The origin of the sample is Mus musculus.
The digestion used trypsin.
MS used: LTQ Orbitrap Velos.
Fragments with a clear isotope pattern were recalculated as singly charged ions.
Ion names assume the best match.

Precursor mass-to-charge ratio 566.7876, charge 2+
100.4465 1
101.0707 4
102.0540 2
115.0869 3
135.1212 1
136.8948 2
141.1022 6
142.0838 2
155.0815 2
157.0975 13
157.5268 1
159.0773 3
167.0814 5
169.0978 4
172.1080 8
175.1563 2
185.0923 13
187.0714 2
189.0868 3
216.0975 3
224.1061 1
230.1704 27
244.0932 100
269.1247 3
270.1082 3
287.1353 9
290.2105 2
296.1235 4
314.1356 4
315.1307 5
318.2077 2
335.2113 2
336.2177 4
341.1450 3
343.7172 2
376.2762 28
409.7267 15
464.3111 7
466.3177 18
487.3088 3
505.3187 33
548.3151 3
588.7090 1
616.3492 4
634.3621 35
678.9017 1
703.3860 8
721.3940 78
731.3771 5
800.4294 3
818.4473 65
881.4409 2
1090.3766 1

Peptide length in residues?
9 residues in total.

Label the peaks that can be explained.
mz,ion
244.0932,b3
721.3940,y4
818.4473,y5
634.3621,y3
505.3187,y2
376.2762,y1
230.1704,cleaved tag
409.7267,y5^2
185.0923,internal PS
157.0975,internal PS-CO
287.1353,a4
703.3860,y4-H2O
141.1022,internal AP-CO
315.1307,b4
167.0814,internal PS-H2O
616.3492,y3-H2O
314.1356,internal PSE
296.1235,internal PSE-H2O
101.0707,a2
169.0978,internal AP
159.0773,internal DA-CO
800.4294,y5-H2O
216.0975,a3
487.3088,y2-H2O
341.1450,internal GDAP
102.0540,Imm-E
187.0714,internal DA

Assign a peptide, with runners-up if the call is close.
AGDAPSEEK[TMT6plex]
Est. probability: 99%

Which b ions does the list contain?
b3 and b4.